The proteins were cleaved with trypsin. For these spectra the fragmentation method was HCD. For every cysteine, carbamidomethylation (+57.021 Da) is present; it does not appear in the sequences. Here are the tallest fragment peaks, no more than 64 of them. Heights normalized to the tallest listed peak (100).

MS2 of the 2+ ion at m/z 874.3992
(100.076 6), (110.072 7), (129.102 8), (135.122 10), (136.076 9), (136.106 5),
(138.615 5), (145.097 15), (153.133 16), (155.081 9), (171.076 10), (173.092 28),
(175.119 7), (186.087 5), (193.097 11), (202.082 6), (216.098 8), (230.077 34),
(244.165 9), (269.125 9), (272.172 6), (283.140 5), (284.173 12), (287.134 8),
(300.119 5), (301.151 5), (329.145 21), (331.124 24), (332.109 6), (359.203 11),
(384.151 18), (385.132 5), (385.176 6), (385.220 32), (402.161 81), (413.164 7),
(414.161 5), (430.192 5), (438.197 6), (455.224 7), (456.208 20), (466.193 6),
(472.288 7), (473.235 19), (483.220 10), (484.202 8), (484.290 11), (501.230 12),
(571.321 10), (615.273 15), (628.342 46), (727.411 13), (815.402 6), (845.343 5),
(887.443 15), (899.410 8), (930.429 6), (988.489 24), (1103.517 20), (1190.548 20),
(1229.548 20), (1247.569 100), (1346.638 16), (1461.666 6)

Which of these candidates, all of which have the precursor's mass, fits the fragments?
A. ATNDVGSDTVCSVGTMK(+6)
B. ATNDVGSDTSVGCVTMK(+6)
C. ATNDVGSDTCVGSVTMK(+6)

ATNDVGSDTCVGSVTMK(+6), option C.

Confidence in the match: 0.99
Fragment annotation: [(135.12, "y1-H2O"), (136.11, "y1-NH3"), (145.10, "a2"), (153.13, "y1"), (155.08, "b2-H2O"), (173.09, "b2"), (202.08, "int ND-CO"), (216.10, "int TN"), (230.08, "int ND"), (269.13, "b3-H2O"), (284.17, "y2"), (287.13, "b3"), (329.15, "int NDV"), (331.12, "int TND"), (384.15, "b4-H2O"), (385.13, "b4-NH3"), (385.22, "y3"), (402.16, "b4"), (430.19, "int TNDV"), (473.24, "a5"), (483.22, "b5-H2O"), (484.20, "b5-NH3"), (484.29, "y4"), (501.23, "b5"), (571.32, "y5"), (628.34, "y6"), (727.41, "y7"), (887.44, "y8"), (988.49, "y9"), (1103.52, "y10"), (1190.55, "y11"), (1229.55, "y12-H2O"), (1247.57, "y12"), (1346.64, "y13"), (1461.67, "y14")]